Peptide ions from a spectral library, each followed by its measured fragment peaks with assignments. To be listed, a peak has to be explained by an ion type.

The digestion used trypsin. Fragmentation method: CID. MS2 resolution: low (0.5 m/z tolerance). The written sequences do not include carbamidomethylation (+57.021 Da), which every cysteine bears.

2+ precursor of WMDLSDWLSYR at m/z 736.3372
926.3, 999 y7+
1154.4, 907 y9+
425.1, 900 y3+
1155.4, 709 y9+ 13C
927.4, 611 y7+ 13C
839.3, 561 y6+
727.4, 557 precursor-H2O++
724.2, 505 y5+
538.3, 395 y4+
290.2, 279 a2+
546.1, 277 b4+
1039.4, 271 y8+
433.2, 267 b3+
426.1, 261 y3+ 13C
1047.5, 220 b8+
338.0, 212 y2+
1040.4, 208 y8+ 13C
518.2, 203 a4+
615.1, 202 b5-H2O+
Confidence in the match: 99%